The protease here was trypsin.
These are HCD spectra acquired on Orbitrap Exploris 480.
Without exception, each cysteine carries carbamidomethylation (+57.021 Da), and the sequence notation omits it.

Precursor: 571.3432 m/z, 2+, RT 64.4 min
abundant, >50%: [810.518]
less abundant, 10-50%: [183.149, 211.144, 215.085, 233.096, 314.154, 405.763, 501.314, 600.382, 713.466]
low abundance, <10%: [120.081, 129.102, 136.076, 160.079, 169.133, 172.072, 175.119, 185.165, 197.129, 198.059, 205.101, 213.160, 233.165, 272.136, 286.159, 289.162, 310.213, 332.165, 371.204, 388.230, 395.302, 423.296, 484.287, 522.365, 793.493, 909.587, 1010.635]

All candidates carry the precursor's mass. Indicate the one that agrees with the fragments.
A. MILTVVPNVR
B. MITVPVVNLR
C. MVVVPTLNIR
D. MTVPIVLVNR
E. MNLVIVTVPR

Answer: D
Matched b and y ions stand at 3 for A, 4 for B, 2 for C, 12 for D and 2 for E.

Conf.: 0.99
Peaks accounted for: 175.119 is y1 | 289.162 is y2 | 388.230 is y3 | 501.314 is y4 | 600.382 is y5 | 713.466 is y6 | 810.518 is y7 | 405.763 is y7²⁺ | 909.587 is y8 | 1010.635 is y9 | 233.096 is b2 | 332.165 is b3 | 272.136 is y2-NH3 | 371.204 is y3-NH3 | 484.287 is y4-NH3 | 793.493 is y7-NH3 | 215.085 is b2-H2O | 314.154 is b3-H2O | 205.101 is a2 | 169.133 is internal VP-CO | 183.149 is internal PI-CO | 185.165 is internal IV-CO | 197.129 is internal VP | 211.144 is internal PI | 213.160 is internal IV | 310.213 is internal VPI | 423.296 is internal PIVL | 522.365 is internal PIVLV